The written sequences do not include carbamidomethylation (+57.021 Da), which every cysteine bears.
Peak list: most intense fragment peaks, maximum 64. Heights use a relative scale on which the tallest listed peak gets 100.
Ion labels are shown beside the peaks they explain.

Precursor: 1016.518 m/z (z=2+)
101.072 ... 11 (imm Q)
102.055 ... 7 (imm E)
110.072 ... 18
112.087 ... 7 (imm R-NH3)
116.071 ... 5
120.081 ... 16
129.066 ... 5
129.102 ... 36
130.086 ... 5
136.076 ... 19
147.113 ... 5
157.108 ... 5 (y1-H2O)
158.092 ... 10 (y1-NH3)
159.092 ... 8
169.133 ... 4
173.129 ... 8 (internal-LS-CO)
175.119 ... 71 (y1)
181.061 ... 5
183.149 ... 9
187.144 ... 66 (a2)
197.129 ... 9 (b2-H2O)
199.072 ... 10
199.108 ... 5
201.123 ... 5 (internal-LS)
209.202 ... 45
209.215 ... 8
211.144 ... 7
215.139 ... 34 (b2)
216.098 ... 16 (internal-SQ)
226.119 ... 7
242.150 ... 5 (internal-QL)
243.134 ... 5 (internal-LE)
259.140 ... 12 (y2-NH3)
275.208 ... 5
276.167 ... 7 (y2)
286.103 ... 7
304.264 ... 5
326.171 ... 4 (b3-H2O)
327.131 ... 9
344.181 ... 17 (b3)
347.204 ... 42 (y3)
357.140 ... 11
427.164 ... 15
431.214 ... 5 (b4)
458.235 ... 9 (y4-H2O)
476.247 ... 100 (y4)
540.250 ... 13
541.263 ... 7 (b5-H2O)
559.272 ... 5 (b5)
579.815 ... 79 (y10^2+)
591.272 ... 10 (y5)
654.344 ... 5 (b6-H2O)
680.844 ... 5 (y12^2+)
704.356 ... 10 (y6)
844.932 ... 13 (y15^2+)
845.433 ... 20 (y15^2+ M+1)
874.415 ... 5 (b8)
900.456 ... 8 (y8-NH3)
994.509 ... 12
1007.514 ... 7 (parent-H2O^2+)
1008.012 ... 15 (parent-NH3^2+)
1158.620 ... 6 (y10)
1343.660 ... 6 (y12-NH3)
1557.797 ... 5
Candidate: TLESQLSDLQGRLDEATR (99%)
Modifications: none | Chemical formula: C83H142N26O33 | Calculated monoisotopic mass: 2031.0233 Da | Cleavages seen: 12 of 17 | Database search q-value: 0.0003 | Measured neutral mass: 2031.021 Da | Order not fixed by the main ion series: T1-L2, S7-D8, L9-R12

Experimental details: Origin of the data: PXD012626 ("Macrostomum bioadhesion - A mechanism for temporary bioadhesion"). Species sampled: Macrostomum lignano. The peptides come from proteins digested with trypsin. Fragmentation was carried out by HCD, with Q Exactive as the instrument.